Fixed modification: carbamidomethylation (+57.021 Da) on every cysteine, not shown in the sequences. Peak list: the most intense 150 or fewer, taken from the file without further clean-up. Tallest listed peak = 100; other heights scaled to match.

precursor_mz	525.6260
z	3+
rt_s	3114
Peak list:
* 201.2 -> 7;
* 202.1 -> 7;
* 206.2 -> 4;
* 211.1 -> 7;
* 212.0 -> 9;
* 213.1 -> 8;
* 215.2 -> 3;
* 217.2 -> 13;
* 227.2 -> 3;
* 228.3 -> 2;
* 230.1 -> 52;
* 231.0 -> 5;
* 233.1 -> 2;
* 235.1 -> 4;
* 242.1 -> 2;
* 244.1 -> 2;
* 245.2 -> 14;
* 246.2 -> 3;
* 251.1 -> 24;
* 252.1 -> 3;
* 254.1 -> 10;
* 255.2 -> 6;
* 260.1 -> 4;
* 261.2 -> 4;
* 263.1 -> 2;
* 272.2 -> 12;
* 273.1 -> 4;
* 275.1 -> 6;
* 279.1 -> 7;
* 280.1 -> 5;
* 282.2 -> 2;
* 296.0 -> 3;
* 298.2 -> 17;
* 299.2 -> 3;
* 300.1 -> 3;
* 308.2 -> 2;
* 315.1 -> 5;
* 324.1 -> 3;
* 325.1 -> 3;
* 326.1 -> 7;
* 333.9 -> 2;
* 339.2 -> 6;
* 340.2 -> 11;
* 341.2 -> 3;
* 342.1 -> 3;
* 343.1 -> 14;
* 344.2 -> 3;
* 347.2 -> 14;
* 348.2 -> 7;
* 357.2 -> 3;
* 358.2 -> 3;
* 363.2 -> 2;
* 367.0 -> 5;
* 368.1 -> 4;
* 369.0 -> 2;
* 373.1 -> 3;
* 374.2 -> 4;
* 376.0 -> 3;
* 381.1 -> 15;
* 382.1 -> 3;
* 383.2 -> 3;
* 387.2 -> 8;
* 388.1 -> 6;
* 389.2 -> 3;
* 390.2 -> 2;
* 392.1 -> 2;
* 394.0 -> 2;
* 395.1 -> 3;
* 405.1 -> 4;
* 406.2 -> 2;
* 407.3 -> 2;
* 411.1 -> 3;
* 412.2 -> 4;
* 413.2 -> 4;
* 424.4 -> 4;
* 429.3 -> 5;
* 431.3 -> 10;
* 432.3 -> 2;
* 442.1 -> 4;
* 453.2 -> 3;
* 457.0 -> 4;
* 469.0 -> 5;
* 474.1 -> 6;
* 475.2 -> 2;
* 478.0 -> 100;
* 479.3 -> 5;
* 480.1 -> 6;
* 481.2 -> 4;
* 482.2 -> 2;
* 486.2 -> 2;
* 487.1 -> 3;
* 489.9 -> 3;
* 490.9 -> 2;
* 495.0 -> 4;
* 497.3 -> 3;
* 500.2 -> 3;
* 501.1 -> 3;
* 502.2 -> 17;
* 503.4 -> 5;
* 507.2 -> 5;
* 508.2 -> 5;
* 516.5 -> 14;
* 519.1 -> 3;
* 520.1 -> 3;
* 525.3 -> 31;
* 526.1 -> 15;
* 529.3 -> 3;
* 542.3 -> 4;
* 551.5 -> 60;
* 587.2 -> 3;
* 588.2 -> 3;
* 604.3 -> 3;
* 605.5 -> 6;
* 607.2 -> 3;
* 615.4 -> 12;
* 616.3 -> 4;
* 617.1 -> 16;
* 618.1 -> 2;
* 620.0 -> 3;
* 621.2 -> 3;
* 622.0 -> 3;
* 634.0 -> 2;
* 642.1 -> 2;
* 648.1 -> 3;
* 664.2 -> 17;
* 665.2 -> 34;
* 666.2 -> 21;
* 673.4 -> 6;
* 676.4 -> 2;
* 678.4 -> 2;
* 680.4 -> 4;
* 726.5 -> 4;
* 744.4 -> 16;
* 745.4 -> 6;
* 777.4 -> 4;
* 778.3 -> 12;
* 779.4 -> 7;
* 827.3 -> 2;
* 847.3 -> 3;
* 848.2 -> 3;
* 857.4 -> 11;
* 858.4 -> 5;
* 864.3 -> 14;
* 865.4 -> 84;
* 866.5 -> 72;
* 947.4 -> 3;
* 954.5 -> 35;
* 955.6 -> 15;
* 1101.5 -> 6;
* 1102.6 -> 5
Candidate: DNIMFPLEIAGVKK, 99%
Molecular formula: C72H119N17O20S; Error: +1.5 ppm; Bonds covered: 10 of 13; Protein's organism: Bacillus subtilis; Measured neutral mass: 1573.856 Da; Order not fixed by the main ion series: D1-N2, V12-K14
Fragment ions: b2-H2O = 212.0, b2 = 230.1, a3 = 315.1, b3 = 343.1, y3 = 374.2, y4 = 431.3, y4 M+1 = 432.3, b4 = 474.1, b4 M+1 = 475.2, y9 2+ = 478.0, y5 = 502.2, y5 M+1 = 503.4, y10 2+ = 551.5, y6 = 615.4, y6 M+1 = 616.3, y11 2+ = 617.1, b5 = 621.2, y7 = 744.4, y7 M+1 = 745.4, y8 = 857.4, y8 M+1 = 858.4, y9 = 954.5, y9 M+1 = 955.6

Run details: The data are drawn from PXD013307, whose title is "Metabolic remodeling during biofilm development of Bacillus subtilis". This one is from Bacillus subtilis subsp. subtilis NCIB 3610 = ATCC 6051 = DSM 10. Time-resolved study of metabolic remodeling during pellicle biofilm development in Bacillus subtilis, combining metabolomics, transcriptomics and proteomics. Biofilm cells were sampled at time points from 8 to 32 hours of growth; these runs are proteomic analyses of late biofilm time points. Recorded for this sample: strain: NCIB 3610; material: pellicle biofilm cells; time: 32 h. The protease here was trypsin. Fragmentation | HCD. MS2 resolution: low (0.5 m/z tolerance).